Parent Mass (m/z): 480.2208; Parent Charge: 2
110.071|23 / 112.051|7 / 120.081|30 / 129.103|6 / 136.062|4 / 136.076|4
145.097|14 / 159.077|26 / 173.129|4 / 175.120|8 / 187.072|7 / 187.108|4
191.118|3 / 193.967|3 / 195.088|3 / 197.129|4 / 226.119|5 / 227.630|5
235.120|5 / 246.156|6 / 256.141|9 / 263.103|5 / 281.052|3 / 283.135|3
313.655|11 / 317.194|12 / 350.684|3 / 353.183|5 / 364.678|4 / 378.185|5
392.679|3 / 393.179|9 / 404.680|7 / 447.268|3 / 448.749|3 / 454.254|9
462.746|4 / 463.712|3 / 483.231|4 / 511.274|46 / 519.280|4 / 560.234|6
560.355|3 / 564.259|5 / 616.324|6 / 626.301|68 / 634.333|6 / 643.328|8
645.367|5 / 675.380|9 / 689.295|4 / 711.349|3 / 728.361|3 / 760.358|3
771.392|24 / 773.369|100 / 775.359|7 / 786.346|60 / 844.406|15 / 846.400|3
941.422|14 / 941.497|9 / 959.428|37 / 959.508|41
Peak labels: {"y1+ +R": 175.120, "y2+ +A": 246.156, "y3+ +A": 317.194, "y4+ +H": 454.254, "y4++": 227.630, "y5+ +G": 511.274, "y5++": 256.141, "y6+ +D": 626.301, "y6++": 313.655, "y7+ +F": 773.369, "y8+ +A": 844.406, "b2+ +DA": 187.072, "y7-H2O++": 378.185, "a2+": 159.077, "internal GH": 195.088, "internal FD": 263.103, "H immonium": 110.071, "F immonium": 120.081}
Possible sequences:
1. DAFDGHAAR [99%]
Molecular formula: C40H58N14O14 | Calculated monoisotopic mass: 958.4257 Da | Precursor mass error: +1.4 ppm | Explained intensity: 51% | Cleavages seen: 8 of 8 | Protein match: CDP-diacylglycerol--inositol 3-phosphatidyltransferase (CDIPT, O14735) | Residues: 47-55 | Species: Homo sapiens | Residues the ladder does not order: none

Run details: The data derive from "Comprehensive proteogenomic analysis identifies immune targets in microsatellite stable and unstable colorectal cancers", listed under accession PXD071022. The sample is from Homo sapiens. Experimental condition: material: primary tumor tissue (colon); clinical group: colorectal adenocarcinoma; extract: HLA class I peptides (W6/32 immunoprecipitation). The samples were not digested with a protease. Recorded on Orbitrap Ascend.